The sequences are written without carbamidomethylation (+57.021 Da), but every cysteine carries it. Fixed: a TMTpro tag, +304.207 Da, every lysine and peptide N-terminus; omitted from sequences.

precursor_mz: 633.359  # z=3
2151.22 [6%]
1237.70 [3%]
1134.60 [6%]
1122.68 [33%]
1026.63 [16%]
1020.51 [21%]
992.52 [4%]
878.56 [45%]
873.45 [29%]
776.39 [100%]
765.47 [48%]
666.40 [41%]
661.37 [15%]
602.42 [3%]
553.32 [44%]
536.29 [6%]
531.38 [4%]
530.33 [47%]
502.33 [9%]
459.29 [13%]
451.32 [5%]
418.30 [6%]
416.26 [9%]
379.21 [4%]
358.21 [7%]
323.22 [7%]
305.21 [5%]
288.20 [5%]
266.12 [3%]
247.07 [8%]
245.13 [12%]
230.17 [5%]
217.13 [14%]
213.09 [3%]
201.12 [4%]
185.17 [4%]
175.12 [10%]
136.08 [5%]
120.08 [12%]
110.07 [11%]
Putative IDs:
1. PGAMDPFLVLHQLR	99%
Formula: C81[13C]7H141N21[15N]2O21S
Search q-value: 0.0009
Measured neutral mass: 1897.055 Da
Residues whose order the peaks leave open: P1-G2
Fragment annotation: 110.07 (immonium H), 120.08 (immonium F), 175.12 (y1), 213.09 (int DP), 217.13 (int PF-CO), 245.13 (int PF), 247.07 (int MD), 266.12 (int HQ), 288.20 (y2), 305.21 (cleaved tag), 358.21 (int PFL), 379.21 (int LHQ), 416.26 (y3), 459.29 (b2), 502.33 (a3), 530.33 (b3), 536.29 (y4-NH3), 553.32 (y4), 661.37 (b4), 666.40 (y5), 765.47 (y6), 776.39 (b5), 873.45 (b6), 878.56 (y7), 992.52 (a7), 1020.51 (b7), 1122.68 (y9), 1237.70 (y10)

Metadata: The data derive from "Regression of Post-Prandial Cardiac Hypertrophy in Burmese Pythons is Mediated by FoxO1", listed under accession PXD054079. This sample is of Python bivittatus origin. Sample details: material: heart ventricle tissue; mixed: pooled feeding timepoints (TMT multiplex). Digestion protease: trypsin. MS instrument: Q Exactive HF-X. The software merged each recognised isotope cluster into one peak at charge 1.